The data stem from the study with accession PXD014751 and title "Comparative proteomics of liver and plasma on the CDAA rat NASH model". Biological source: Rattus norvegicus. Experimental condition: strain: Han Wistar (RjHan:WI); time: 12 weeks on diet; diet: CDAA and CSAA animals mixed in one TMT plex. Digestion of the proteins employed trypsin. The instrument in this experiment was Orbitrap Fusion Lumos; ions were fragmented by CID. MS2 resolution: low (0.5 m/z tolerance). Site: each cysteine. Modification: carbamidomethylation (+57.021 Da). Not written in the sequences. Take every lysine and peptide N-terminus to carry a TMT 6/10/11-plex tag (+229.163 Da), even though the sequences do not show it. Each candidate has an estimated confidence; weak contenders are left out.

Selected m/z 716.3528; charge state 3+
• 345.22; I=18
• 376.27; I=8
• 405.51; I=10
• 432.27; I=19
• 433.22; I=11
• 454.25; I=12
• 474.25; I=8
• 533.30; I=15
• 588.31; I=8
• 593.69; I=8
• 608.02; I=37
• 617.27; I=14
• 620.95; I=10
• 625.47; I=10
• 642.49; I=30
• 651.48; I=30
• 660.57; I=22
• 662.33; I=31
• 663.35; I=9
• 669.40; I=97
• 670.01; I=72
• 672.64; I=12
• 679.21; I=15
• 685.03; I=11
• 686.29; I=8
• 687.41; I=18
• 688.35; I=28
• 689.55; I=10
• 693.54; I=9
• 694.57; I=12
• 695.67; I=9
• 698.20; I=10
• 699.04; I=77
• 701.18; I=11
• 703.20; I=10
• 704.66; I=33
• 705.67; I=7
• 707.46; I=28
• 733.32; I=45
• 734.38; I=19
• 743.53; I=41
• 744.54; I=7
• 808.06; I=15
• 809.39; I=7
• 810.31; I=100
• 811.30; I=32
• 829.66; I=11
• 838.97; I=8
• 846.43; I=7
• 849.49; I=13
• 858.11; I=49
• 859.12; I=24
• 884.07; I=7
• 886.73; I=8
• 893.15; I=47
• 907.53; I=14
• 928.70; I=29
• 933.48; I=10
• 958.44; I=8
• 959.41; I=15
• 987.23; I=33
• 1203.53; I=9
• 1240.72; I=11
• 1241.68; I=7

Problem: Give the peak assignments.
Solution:
y3	345.22
y4	432.27
y5	533.30
b8²⁺	608.02
y12²⁺	620.95
b9-H2O²⁺	642.49
b9²⁺	651.48
y6	662.33
y6 iso1	663.35
y13²⁺	669.40
b3	679.21
b10-H2O²⁺	699.04
y7	733.32
y7 iso1	734.38
b11²⁺	743.53
b12²⁺	808.06
b4	810.31
b4 iso1	811.30
y8	846.43
b13-H2O²⁺	849.49
b14-H2O²⁺	893.15
y9	933.48
b16²⁺	987.23
y12	1240.72
y12 iso1	1241.68

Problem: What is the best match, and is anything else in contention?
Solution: ECCMPPPLSLAETSAVR - 99%

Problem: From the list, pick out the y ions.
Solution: y3, y4, y5, y6, y7, y8, y9, y12 and y13.

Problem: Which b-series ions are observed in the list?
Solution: b3, b4, b8, b9, b11, b12 and b16.

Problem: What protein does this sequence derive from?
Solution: 2-hydroxyacyl-CoA lyase 1 (Hacl1, Q8CHM7), residues 191 to 207.

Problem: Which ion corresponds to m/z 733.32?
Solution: The identity of the m/z 733.32 peak is y7: the last 7 residues (AETSAVR), charge 1+.